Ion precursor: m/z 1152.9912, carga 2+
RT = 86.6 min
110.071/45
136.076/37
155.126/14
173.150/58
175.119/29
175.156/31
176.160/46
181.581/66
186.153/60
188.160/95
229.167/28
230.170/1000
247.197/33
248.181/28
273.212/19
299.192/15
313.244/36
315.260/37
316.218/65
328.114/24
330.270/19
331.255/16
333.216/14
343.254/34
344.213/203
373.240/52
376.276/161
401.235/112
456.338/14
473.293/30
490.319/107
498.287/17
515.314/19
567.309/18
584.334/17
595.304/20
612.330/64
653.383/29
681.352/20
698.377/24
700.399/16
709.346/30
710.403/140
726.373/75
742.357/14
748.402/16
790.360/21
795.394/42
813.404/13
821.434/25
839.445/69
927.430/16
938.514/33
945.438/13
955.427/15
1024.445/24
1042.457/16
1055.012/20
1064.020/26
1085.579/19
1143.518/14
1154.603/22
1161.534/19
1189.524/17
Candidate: (+229.16)-NGPNNS(+79.97)C(+57.02)S(+79.97)FVEGYNK(+229.16), near certain, 99%
Modifications: a TMT 6/10/11-plex tag on the N-terminus, phosphorylation on S6, carbamidomethylation on C7, phosphorylation on S8 and a TMT 6/10/11-plex tag on K15
Error: -0.5 ppm
Matched intensity: 69%
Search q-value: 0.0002
Protein match: Uncharacterized protein (PF3D7_0318500, O77372)
Location: 2988-3002
Order not fixed by the main ion series: S6-S8
Labelled peaks:
  230.17 tag ion
  344.21 b1
  376.28 y1
  710.40 y4
  401.24 b2
  490.32 y2
  726.37 b5
  839.45 y5
  316.22 a1
  612.33 b4
  373.24 a2
  795.39 b6-H3PO4
  136.08 imm(Y)
  938.51 y6
  709.35 b5-NH3
  473.29 y2-NH3
  653.38 y3
  821.43 y5-H2O
  698.38 a5
  1154.60 y8-H3PO4
  595.30 b4-NH3
  1085.58 y7
  498.29 b3
  584.33 a4
  955.43 b7-H3PO4

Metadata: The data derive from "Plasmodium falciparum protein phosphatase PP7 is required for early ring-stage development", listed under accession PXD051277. The analysed material came from Plasmodium falciparum 3D7. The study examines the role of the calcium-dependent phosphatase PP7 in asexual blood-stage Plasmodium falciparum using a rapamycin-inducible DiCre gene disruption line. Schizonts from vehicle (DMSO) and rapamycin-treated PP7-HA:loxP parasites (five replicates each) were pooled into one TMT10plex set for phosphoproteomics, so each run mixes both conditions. Recorded for this sample: strain: 3D7 DiCre PP7-HA:loxP; material: schizonts (saponin-lysed parasite pellet); medium: RPMI 1640 with Albumax II in human erythrocytes; extract: SMOAC phosphopeptide enrichment, basic reversed-phase fractionation; tmt channels: vehicle (DMSO) vs rapamycin-induced PP7 disruption, 5 each; fraction: fraction 4. Peptides were produced with trypsin as the protease. Instrument used: Orbitrap Eclipse. Fragmentation used: HCD.